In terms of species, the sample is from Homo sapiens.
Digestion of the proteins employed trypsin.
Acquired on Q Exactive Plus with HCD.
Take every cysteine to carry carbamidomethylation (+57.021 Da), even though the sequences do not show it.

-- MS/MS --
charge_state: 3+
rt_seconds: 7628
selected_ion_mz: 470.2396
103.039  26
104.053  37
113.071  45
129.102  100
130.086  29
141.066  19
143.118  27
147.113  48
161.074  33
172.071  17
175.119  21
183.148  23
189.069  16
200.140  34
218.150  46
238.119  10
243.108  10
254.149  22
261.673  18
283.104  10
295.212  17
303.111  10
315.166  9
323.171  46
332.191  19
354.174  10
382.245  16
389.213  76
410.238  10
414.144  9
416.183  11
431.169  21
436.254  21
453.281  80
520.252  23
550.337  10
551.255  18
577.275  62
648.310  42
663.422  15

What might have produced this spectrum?
AKLS(ph)APLAGMGNAK
Confidence: high, 99%
Other candidates: n/a

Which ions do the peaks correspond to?
- 147.11: y1
- 218.15: y2
- 332.19: y3
- 389.21: y4
- 520.25: y5
- 577.28: y6
- 200.14: b2
- 551.26: b5
- 648.31: b6
- 129.10: y1-H2O
- 130.09: y1-NH3
- 315.17: y3-NH3
- 295.21: b3-H2O
- 382.25: b4-H3PO4
- 453.28: b5-H3PO4
- 550.34: b6-H3PO4
- 663.42: b7-H3PO4
- 161.07: int(GM-CO)
- 172.07: int(GN)
- 189.07: int(GM)
- 243.11: int(GNA)
- 303.11: int(MGN)
- 104.05: imm M

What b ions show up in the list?
b2, b5 and b6.

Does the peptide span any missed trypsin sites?
The missed-cleavage count is 1, with no cut after K2.